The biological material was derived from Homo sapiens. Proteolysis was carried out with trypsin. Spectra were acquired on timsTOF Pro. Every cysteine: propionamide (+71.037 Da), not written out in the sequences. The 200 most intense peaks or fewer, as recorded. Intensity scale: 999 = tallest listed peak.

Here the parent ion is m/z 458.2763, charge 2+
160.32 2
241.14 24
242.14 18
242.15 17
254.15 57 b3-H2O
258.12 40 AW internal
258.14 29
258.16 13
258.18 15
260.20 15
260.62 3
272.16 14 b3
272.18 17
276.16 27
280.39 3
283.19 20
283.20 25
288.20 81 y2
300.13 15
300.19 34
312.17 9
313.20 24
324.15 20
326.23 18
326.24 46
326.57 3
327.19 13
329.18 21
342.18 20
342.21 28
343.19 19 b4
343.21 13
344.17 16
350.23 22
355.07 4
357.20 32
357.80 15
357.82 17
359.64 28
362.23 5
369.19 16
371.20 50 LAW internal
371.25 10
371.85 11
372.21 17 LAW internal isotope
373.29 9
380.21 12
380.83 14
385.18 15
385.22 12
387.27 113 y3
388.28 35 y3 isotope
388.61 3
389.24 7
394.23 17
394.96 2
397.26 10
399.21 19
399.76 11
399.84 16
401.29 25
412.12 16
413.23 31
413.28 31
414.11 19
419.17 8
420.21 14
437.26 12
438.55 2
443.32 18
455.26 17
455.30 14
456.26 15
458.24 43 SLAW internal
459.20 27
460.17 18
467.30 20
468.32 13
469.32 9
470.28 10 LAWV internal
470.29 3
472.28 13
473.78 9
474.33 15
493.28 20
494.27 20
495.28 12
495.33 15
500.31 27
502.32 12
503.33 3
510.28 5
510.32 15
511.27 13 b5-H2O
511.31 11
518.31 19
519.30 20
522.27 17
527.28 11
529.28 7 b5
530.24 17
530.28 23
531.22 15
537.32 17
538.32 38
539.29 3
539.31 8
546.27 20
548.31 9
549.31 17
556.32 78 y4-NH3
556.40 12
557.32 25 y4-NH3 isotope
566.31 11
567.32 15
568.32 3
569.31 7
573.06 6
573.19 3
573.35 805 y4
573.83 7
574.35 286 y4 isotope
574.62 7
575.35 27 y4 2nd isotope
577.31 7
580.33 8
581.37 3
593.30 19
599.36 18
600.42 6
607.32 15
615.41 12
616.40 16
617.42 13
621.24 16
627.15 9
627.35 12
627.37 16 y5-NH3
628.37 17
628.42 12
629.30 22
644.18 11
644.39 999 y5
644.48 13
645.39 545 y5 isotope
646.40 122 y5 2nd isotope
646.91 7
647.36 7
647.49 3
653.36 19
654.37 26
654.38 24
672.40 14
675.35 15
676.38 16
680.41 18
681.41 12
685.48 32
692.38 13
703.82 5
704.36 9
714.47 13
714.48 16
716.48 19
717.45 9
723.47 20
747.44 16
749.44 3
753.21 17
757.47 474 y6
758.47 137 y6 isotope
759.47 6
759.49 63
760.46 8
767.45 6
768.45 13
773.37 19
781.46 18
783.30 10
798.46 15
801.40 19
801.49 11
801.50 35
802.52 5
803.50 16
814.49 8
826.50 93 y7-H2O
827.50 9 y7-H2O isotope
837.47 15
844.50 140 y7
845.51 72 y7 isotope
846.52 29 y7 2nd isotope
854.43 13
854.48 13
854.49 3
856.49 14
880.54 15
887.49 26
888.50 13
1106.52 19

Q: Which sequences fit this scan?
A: ASLAWVLR
ID confidence: confident
Close rivals: none

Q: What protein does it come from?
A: Calmodulin-regulated spectrin-associated protein 3 (CAMSAP3, Q9P1Y5), residues 36 to 43.

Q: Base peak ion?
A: The ion y5 gives the peak at m/z 644.39; it corresponds to the last 5 residues (AWVLR), charge 1+.

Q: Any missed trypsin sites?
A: Missed sites: 0.

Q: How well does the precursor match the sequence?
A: From the calculated m/z, 458.2742, an error of +4.6 ppm follows.